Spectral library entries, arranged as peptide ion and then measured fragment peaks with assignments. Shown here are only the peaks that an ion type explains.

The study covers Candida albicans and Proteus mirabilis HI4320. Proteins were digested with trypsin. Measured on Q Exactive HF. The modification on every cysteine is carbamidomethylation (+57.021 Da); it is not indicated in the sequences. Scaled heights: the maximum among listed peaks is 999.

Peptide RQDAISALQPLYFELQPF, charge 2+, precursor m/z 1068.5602
120.081 375 Imm-F
136.076 212 Imm-Y
166.086 114 y1
183.150 248 int(PL-CO)
211.145 327 int(PL)
242.150 147 int(LQ)
263.139 999 y2
277.118 213 int(FE)
373.187 115 y3-H2O
374.206 191 int(PLY)
390.202 80 int(FEL)
400.195 235 b3
440.178 91 int(YFE)
584.318 82 b5
650.317 133 int(PLYFE)
671.343 83 b6
742.379 157 b7
855.464 198 b8
955.529 183 a9
983.529 690 b9
1193.645 116 b11
1503.815 75 b13
1632.833 110 b14
1633.836 127 b14 isotope
1845.978 138 a16
1873.948 99 b16
Confidence: 99%